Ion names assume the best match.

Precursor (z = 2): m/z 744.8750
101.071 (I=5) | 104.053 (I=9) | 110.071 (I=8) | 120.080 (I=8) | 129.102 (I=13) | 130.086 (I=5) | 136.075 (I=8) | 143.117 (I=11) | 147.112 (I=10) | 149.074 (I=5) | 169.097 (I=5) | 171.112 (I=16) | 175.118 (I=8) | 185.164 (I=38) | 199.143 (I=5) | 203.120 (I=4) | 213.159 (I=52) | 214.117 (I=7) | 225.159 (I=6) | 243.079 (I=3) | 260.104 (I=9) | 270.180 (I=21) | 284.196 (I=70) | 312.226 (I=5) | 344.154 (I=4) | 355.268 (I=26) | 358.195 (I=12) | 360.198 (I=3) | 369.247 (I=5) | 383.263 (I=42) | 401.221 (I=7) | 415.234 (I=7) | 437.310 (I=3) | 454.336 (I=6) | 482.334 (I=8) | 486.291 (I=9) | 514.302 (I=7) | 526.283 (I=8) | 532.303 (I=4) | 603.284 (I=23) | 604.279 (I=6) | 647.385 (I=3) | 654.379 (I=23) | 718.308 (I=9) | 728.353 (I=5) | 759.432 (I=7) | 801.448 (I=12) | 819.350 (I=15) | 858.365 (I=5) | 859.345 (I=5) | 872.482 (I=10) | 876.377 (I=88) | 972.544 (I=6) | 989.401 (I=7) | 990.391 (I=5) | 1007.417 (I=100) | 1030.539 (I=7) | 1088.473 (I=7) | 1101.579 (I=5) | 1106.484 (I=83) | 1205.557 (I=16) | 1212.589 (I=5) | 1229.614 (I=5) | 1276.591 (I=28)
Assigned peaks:
175.118  y_1
360.198  y_3
603.284  y_5
718.308  y_6
819.350  y_7
876.377  y_8
1007.417  y_9
1106.484  y_10
1205.557  y_11
1276.591  y_12
213.159  b_2
284.196  b_3
383.263  b_4
482.334  b_5
858.365  y_8-H2O
859.345  y_8-NH3
989.401  y_9-H2O
990.391  y_9-NH3
1088.473  y_10-H2O
185.164  a_2
355.268  a_4
454.336  a_5
143.117  int. VA-CO
171.112  int. VA
199.143  int. VV
270.180  int. VAV
369.247  int. VAVV
401.221  int. AVVM
104.053  Imm-M
Peptide call: LVAVVMGTDNENAR (0.99)
Formula: C61H105N19O22S | Theoretical neutral mass: 1487.7402 Da | Share of listed intensity explained: 74% | Cleavages seen: 10 of 13 | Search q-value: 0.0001 | From protein: serine-type D-Ala-D-Ala carboxypeptidase (VC_0947, Q9KTF5) | Species: Vibrio cholerae | Neutral mass: 1487.735 Da

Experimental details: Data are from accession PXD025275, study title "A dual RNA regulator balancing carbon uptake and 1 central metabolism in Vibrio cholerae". The biological source of the sample is Vibrio cholerae O1 biovar El Tor str. N16961. Sample details: material: cell lysate immunoprecipitate; genotype: wild type with SPA-tagged vcdP over-expression plasmid; treatment: anti-FLAG pull-down; medium: LB; time: mid-log phase. Enzymatic digestion was performed using trypsin. Mass spectrometer: Q Exactive Plus. Fragmentation method: HCD.